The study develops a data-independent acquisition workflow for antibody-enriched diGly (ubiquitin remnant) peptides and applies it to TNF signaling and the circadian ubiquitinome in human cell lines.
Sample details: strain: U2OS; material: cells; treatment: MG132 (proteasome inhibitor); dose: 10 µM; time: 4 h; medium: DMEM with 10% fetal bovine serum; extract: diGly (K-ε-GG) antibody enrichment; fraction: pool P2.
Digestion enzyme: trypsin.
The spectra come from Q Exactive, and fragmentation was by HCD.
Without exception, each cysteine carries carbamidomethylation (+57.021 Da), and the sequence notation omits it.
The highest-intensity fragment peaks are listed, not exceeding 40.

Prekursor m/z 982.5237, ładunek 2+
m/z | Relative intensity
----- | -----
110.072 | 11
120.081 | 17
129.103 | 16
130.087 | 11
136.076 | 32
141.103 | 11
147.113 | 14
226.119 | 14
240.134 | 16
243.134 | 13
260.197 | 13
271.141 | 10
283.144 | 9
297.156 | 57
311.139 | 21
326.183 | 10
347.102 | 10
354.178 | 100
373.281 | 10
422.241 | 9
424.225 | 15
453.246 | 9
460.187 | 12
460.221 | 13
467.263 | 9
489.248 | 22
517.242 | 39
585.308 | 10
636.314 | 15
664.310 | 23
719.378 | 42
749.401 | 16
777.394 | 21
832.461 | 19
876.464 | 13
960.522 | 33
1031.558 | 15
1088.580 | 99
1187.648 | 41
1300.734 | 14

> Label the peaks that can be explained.
imm. F 120.081
y(1)-H2O 129.103
y(1)-NH3 130.087
imm. Y 136.076
y(1) 147.113
internal EL 243.134
y(2) 260.197
internal YF-CO 283.144
internal YF 311.139
a(2) 326.183
internal GCE 347.102
b(2) 354.178
y(3) 373.281
internal YFL 424.225
internal IGCE 460.187
a(3) 489.248
b(3) 517.242
a(4) 636.314
b(4) 664.310
y(6) 719.378
a(5) 749.401
b(5) 777.394
y(7) 832.461
b(6) 876.464
y(9) 960.522
y(10) 1031.558
y(11) 1088.580
y(12) 1187.648
y(13) 1300.734

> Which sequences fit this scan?
[-17.0265]-QK[+114.0429]YFLVGAGAIGCELLK
Confidence in the match: 0.99

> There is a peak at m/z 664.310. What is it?
m/z 664.310 corresponds to b(4), i.e. the first 4 residues (QKYF), charge 1+.

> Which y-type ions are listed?
y1, y2, y3, y6, y7, y9, y10, y11, y12 and y13.

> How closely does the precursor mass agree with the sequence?
Compared with the calculated m/z (982.5191), the error amounts to +4.6 ppm.